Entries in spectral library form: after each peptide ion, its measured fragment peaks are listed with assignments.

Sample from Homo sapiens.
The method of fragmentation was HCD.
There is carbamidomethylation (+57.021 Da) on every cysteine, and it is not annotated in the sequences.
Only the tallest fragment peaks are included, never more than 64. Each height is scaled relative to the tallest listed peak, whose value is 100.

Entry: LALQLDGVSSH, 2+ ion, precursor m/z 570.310
(110.072,29) "imm. H";
(120.082,13);
(129.103,18);
(130.087,6);
(131.119,19);
(136.077,18);
(147.114,6);
(156.078,67) "y1";
(157.135,50) "a2";
(171.113,6);
(173.129,5);
(185.130,95) "b2";
(197.130,11);
(201.125,5);
(214.156,11) "internal LQ-CO";
(225.102,5) "y2-H2O";
(225.125,20);
(242.151,73) "internal LQ";
(243.110,35) "y2";
(253.192,6);
(258.146,5);
(274.015,17);
(284.011,52);
(286.140,10) "internal LDG";
(298.142,10);
(298.213,27) "b3";
(300.158,5);
(313.189,16) "internal ALQ";
(315.169,4);
(315.240,11);
(325.152,12);
(330.143,58) "y3";
(343.163,17);
(355.236,5) "internal LQL";
(397.173,6);
(412.701,21) "y8-H2O 2+";
(426.273,18) "b4";
(428.254,4);
(429.213,4) "y4";
(429.979,4);
(444.248,92);
(456.249,5);
(460.732,5);
(468.236,4);
(478.248,5) "y9 2+";
(486.233,48) "y5";
(496.247,4);
(496.994,4);
(557.340,19);
(601.262,70) "y6";
(668.362,6);
(686.375,47);
(696.337,11) "y7-H2O";
(714.343,100) "y7";
(785.394,6);
(799.468,13);
(807.370,5);
(824.399,5) "y8-H2O";
(825.377,51) "y8-NH3";
(842.405,19) "y8";
(856.480,40);
(955.491,22) "y9";
(1026.523,5) "y10";
(1027.541,5)
Confidence: 99%